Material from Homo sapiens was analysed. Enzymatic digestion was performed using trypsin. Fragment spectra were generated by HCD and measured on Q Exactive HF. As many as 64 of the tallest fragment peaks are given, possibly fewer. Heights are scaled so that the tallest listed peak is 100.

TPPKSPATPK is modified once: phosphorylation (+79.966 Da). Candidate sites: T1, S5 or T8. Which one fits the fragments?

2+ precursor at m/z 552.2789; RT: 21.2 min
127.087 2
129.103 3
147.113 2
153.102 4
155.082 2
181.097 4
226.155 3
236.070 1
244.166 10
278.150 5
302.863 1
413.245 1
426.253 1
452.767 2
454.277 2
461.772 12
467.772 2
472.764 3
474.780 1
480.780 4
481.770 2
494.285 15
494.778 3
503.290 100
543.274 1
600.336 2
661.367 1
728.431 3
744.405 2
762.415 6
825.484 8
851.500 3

Ion evidence (y9++ at 461.772, y7 at 728.431 and y8 at 825.484) fits T1, not S5. The observation of y9++ at 461.772, y7 at 728.431 and y8 at 825.484 is consistent with T1 and inconsistent with T8. The modification lies on T1, hence T[Phospho]PPKSPATPK.

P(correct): 99%
Annotation: 147.113 is y1, 244.166 is y2, 600.336 is y6, 728.431 is y7, 825.484 is y8, 413.245 is y8++, 461.772 is y9++, 129.103 is y1-H2O, 226.155 is y2-H2O, 452.767 is y9-H2O++, 181.097 is b2-H3PO4, 278.150 is b3-H3PO4, 661.367 is b7-H3PO4, 762.415 is b8-H3PO4, 503.290 is precursor-H3PO4++, 543.274 is precursor-H2O++